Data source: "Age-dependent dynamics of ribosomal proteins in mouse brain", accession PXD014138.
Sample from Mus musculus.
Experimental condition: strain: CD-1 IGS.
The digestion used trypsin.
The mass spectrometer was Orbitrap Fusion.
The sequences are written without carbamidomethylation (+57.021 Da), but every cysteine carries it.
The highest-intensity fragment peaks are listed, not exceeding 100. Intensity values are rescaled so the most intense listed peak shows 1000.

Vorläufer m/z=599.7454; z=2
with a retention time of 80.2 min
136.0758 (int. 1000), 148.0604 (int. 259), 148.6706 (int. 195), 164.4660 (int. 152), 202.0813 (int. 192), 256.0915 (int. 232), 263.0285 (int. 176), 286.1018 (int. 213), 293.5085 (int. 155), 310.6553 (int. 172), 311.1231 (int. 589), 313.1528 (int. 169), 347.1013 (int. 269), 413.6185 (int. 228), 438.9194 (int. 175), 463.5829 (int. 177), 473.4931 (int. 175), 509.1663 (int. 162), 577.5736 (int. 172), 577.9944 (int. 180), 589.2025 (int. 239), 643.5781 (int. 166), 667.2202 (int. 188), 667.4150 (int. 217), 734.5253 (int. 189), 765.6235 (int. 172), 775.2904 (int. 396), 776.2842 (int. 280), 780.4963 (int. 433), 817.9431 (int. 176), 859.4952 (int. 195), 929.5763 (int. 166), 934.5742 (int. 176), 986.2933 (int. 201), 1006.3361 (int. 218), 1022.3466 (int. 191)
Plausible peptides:
  [Formyl]-SCAQNWIYE: 0.85
  none of these: 0.15
Modified residues: formylation on the N-terminus
Formula: C52H71N13O18S
Calculated monoisotopic mass: 1197.4761 Da
Mass error: +0.1 ppm
Bonds covered: 4 of 8
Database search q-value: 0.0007
Species: Mus musculus
Order not fixed by the main ion series: S1-A3, Q4-N5, W6-I7
Fragment ions: 136.0758 = imm(Y) | 311.1231 = y2 | 347.1013 = b3 | 148.0604 = y1 | 589.2025 = b5